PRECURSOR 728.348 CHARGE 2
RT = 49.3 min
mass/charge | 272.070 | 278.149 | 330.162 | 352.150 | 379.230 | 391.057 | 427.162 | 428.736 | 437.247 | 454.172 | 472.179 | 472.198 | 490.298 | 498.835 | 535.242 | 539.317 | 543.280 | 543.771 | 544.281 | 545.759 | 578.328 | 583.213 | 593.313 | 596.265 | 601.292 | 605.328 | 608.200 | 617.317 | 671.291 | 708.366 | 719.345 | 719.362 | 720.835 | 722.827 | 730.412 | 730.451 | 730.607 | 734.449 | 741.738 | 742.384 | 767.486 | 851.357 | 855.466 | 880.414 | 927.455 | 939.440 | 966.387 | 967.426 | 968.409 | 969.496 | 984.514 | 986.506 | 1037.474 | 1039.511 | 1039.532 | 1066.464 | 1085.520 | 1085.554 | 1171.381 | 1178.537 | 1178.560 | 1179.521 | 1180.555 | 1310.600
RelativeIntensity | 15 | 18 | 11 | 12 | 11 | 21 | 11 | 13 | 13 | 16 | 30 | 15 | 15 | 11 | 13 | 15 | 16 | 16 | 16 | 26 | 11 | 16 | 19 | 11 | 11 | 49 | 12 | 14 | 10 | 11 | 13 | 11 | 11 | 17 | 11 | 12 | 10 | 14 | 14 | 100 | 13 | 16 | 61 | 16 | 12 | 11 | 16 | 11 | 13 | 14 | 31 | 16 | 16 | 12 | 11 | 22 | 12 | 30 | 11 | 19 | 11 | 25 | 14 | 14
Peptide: C[+57.0215]Q[-17.0265]VTELHDVLMK (confidence 75%)
Observed mass: 1454.681 Da
Fragment matches: y6 at 742.38 | y7 at 855.47 | y5 at 605.33 | y8 at 984.51 | b4 at 472.18 | y9 at 1085.55 | y2 at 278.15 | b4-18 at 454.17 | b8 at 966.39 | b5-18 at 583.21 | b7 at 851.36 | y9^2 at 543.28 | b2 at 272.07 | y4 at 490.30 | precursor-18^2 at 719.35 | int. VTE at 330.16 | b10 at 1178.56

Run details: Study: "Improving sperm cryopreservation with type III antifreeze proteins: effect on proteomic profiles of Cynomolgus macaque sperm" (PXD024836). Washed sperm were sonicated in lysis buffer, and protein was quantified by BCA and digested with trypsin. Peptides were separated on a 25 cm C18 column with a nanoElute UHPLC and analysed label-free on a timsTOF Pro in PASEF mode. Sample details: organism: Macaca fascicularis; material: sperm. Cleaved with trypsin. The measurements were made on timsTOF Pro.